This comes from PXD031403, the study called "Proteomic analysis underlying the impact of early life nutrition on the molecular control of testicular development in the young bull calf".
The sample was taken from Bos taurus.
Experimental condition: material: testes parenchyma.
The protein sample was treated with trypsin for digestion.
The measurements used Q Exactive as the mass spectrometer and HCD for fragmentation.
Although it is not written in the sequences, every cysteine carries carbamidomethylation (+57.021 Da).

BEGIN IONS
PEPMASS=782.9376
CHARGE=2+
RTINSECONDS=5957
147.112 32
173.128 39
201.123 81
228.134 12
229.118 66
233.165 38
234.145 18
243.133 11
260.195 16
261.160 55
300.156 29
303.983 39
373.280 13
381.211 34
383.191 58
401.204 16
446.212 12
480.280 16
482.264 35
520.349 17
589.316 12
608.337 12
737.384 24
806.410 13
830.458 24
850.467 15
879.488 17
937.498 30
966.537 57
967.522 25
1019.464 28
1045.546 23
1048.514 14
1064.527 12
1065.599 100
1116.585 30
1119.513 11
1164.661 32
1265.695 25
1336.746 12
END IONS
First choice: DLATVVSDMIFLLK
Probability: 0.99
Modifications: none; Calculated mass: 1563.8582 Da; Precursor mass error: +1.6 ppm; Share of listed intensity explained: 61%; Cleavages seen: 10 of 13; Organism: Bos taurus; Measured neutral mass: 1563.861 Da; Order not fixed by the main ion series: D1-L2, D8-I10
Peak labels: 147.112: y1 +K, 260.195: y2 +L, 373.280: y3 +L, 520.349: y4 +F, 879.488: y7 +DMI, 966.537: y8 +S, 1065.599: y9 +V, 1164.661: y10 +V, 1265.695: y11 +T, 1336.746: y12 +A, 229.118: b2 +DL, 300.156: b3 +A, 401.204: b4 +T, 383.191: b4-H2O, 482.264: b5-H2O, 201.123: a2, 233.165: internal-IF-CO, 261.160: internal-IF